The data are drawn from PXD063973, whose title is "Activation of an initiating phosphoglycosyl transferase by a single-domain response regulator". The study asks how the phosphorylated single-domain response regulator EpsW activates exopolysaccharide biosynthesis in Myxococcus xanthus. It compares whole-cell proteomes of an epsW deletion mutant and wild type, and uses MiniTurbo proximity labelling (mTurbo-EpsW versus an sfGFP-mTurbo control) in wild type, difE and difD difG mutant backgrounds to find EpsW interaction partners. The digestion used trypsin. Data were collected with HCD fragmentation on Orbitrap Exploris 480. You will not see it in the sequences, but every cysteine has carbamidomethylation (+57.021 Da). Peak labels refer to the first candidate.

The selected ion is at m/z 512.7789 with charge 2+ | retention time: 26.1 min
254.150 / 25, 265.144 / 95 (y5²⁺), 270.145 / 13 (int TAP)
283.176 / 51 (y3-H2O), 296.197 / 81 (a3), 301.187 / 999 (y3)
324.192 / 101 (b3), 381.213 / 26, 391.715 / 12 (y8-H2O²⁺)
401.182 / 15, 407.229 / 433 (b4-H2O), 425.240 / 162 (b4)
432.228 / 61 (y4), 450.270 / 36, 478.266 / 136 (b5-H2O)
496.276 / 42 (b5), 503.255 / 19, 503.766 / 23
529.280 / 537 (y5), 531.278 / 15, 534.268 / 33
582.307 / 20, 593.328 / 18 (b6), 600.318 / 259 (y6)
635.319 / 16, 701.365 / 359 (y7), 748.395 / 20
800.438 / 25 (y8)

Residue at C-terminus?
It is lysine (K).

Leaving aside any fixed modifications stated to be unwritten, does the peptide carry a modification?
Yes. To report: cyclisation to pyroglutamate on the N-terminus.

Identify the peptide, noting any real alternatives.
[Gln->pyro-Glu]-QLVTAPMPGK
Certainty: firm
Alternative assignments: nothing close